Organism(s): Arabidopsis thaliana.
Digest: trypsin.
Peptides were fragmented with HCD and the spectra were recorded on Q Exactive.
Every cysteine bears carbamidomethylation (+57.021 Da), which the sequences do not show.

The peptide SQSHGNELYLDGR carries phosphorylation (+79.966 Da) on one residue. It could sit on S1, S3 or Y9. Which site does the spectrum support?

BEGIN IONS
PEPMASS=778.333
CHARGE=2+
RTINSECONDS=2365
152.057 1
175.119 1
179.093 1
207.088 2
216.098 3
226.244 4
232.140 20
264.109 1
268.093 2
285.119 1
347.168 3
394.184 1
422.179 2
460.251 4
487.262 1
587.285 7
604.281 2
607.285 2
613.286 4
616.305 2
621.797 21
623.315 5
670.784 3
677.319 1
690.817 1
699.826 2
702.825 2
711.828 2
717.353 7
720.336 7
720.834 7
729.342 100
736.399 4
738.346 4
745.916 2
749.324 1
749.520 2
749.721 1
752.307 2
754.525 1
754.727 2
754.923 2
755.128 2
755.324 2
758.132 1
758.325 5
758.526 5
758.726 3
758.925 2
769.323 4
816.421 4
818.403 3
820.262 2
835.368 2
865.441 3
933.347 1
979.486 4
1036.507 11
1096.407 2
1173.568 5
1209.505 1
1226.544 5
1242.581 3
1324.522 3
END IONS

A fit to b2 at 216.098 and y11++ at 670.784 is obtained with S3 and not with S1. The assignment to S3 agrees with y10++ at 587.285, y5 at 623.315 and y9 at 1036.507, while the assignment to Y9 does not. Modification site S3, peptide SQS(+79.97)HGNELYLDGR.

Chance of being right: 99%
Fragment annotation:
| m/z | ion |
|---|---|
| 175.119 | y1 |
| 216.098 | b2 |
| 232.140 | y2 |
| 285.119 | b3-H3PO4 |
| 347.168 | y3 |
| 422.179 | b4-H3PO4 |
| 460.251 | y4 |
| 587.285 | y10++ |
| 621.797 | y11-H3PO4++ |
| 623.315 | y5 |
| 670.784 | y11++ |
| 729.342 | prec-H3PO4++ |
| 736.399 | y6 |
| 769.323 | prec-H2O++ |
| 820.262 | b7 |
| 835.368 | b8-H3PO4 |
| 865.441 | y7 |
| 933.347 | b8 |
| 979.486 | y8 |
| 1036.507 | y9 |
| 1096.407 | b9 |
| 1173.568 | y10 |
| 1209.505 | b10 |
| 1226.544 | b11-H3PO4 |
| 1242.581 | y11-H3PO4 |
| 1324.522 | b11 |